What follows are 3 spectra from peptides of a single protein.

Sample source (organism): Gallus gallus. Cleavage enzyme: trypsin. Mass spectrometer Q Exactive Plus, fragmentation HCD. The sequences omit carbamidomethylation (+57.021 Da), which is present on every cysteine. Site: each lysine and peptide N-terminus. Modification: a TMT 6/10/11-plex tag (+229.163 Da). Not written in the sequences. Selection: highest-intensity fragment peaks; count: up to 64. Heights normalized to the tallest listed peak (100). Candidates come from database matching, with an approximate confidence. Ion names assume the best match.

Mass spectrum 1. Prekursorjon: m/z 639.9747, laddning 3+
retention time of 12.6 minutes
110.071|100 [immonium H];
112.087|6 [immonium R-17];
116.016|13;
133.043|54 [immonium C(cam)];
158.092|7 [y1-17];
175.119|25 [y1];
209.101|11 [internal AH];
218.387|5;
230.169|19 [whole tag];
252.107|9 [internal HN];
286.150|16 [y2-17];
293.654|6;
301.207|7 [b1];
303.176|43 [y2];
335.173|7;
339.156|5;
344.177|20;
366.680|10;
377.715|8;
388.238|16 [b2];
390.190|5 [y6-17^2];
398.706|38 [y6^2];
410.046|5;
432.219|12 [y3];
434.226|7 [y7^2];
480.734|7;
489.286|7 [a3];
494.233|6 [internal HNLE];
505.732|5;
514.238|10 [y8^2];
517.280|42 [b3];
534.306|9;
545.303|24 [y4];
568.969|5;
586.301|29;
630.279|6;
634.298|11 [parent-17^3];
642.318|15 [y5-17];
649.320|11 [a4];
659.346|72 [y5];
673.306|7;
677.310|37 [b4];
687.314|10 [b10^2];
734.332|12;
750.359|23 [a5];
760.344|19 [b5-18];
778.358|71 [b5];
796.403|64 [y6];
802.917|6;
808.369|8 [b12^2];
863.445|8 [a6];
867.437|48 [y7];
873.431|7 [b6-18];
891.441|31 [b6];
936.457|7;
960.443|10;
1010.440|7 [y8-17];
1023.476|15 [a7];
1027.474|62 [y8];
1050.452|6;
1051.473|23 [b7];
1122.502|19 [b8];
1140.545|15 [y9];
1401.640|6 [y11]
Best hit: ASECTLCAHNLEQR, probability 99%

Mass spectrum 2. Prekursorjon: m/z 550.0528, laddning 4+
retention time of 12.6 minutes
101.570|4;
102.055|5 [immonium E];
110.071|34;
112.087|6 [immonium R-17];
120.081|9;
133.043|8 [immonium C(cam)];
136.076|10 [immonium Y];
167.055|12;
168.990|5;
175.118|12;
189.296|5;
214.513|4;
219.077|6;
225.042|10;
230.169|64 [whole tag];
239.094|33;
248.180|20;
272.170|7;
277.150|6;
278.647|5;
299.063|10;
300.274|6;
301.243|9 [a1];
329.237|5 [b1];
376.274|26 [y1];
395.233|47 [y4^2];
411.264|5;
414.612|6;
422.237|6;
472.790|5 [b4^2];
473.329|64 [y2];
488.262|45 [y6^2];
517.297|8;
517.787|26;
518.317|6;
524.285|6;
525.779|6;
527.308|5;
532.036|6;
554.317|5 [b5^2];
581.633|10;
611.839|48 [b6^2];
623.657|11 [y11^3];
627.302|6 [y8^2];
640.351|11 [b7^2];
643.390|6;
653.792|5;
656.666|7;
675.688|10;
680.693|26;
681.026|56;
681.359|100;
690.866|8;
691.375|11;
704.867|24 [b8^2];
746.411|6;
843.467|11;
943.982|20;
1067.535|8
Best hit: VEKEYDGECRPK, probability 99%

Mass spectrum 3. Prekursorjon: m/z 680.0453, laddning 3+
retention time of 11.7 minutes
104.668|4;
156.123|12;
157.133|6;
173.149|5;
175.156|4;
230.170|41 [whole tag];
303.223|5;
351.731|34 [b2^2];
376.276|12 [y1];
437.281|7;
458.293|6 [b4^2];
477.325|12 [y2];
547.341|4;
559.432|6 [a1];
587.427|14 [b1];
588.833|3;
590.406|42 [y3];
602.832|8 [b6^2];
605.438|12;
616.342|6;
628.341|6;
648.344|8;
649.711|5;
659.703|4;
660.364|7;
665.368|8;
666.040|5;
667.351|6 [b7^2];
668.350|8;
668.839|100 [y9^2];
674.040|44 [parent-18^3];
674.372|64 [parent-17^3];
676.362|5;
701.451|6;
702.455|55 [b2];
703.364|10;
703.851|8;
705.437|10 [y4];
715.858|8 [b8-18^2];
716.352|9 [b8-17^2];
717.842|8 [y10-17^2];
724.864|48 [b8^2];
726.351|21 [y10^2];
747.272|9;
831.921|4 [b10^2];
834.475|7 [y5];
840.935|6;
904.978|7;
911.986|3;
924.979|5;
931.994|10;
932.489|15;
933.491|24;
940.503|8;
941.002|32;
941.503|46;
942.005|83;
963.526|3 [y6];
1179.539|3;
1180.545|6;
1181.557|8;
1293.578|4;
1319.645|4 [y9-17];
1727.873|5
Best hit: KN[Deamidated]GRCEEDITK, probability 99%

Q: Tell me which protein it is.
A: Ovoinhibitor (SPINK5, P10184).

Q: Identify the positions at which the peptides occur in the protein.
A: VEKEYDGECRPK (122-133), ASECTLCAHNLEQR (434-447), KNGRCEEDITK (454-464).

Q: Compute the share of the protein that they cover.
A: 37 of 517 residues; coverage 7%.